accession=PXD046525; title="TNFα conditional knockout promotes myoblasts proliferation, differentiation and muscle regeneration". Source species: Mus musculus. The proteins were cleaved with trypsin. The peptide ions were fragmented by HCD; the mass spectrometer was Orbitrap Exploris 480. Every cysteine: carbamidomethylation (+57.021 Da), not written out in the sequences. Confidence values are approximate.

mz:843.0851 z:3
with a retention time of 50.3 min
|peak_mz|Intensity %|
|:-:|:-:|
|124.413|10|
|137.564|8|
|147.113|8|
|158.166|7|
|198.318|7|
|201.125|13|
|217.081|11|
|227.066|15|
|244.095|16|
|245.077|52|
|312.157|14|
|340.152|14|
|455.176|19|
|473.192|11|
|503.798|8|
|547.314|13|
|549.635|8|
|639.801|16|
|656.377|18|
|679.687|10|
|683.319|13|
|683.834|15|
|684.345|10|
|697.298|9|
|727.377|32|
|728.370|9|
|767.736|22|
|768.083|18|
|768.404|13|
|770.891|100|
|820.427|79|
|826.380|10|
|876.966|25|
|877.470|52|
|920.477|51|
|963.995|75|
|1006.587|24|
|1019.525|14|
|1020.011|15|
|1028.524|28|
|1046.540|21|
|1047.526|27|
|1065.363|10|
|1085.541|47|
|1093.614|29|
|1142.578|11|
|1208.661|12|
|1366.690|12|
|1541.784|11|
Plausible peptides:
  EDIDQSSLVSSSADSPPRPPPAFK, very high, 99%
Modifications: none; Elemental formula: C109H171N29O40; Error: +3.8 ppm; Share of listed intensity explained: 65%; Source protein: Reticulon-4 (Rtn4, Q99P72); Species: Mus musculus; Observed mass: 2526.233 Da; Residues the ladder does not order: E1-D2, S12-A13, P16-R18, P19-F23
Interpreted peaks:
mz,ion
770.891,y15^2
820.427,y16^2
963.995,y19^2
245.077,b2
920.477,y18^2
1085.541,y21^2
727.377,y14^2
1093.614,y10
876.966,y17^2
1006.587,y9
455.176,b4-H2O
656.377,y6
244.095,int(DQ)
227.066,b2-H2O
1019.525,y20-NH3^2
340.152,b3-H2O
201.125,int(SL)
547.314,y10^2
1208.661,y11
1366.690,y13
473.192,b4
217.081,a2
503.798,y9^2
147.113,y1